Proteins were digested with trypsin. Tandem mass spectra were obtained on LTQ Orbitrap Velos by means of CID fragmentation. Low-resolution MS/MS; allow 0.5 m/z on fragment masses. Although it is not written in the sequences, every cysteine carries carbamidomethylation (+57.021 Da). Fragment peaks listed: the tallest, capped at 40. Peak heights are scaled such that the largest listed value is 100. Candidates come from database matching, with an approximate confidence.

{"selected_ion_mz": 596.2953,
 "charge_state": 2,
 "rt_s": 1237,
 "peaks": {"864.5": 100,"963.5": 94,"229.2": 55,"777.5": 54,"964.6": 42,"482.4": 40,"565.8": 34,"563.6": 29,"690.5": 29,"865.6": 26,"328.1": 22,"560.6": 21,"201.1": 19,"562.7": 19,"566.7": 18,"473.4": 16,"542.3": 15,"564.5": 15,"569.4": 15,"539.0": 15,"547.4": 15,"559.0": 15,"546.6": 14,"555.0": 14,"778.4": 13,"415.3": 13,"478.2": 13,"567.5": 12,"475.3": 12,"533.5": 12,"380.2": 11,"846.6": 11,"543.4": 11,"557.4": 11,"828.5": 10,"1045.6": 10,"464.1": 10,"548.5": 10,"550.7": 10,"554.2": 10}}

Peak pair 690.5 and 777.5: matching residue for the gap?
The separation is 87.0, consistent with serine (S) at residue mass 87.0.

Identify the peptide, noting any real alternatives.
VEVSSSQQAEK (99%)

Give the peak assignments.
- 201.1: a2
- 229.2: b2
- 415.3: b4
- 475.3: y4
- 482.4: y9^2
- 690.5: y6
- 777.5: y7
- 778.4: y7+i
- 828.5: b8-NH3
- 864.5: y8
- 865.6: y8+i
- 963.5: y9
- 964.6: y9+i
- 1045.6: b10

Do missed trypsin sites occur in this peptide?
No missed sites.

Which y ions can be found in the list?
y4, y6, y7, y8 and y9.